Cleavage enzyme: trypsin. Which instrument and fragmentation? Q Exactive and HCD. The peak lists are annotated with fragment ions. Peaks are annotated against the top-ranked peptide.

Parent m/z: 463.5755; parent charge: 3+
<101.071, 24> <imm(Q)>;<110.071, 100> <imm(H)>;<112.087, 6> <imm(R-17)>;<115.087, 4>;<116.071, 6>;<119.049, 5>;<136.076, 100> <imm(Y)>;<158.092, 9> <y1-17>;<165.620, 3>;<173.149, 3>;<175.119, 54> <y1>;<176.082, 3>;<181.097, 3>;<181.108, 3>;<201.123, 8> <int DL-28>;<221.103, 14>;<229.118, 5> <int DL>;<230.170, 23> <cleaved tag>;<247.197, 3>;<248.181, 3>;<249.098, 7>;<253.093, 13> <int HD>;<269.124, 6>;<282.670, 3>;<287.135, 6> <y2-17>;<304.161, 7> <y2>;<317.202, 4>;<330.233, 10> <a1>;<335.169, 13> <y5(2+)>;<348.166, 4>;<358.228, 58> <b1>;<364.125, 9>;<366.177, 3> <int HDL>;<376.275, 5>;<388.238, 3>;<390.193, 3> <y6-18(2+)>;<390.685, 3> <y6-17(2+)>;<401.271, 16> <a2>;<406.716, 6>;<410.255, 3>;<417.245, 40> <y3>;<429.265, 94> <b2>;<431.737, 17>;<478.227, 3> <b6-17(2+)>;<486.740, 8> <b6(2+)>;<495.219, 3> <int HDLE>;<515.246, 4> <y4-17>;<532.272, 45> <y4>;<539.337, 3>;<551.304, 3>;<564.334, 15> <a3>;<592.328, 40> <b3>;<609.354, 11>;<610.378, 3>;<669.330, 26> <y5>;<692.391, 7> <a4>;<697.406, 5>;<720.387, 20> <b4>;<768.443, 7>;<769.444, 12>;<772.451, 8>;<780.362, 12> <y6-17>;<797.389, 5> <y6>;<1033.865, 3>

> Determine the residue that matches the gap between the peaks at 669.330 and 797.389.
The two peaks differ by 128.059; this matches glutamine (Q), residue mass 128.059.

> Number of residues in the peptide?
Its length is 9 residues.

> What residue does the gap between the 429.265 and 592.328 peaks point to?
It works out to 163.063, which fits tyrosine (Y) (residue mass 163.063).

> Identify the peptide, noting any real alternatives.
(tmt)-QAYQHDLER
Reliability: almost certain, 99%
Other possibilities: n/a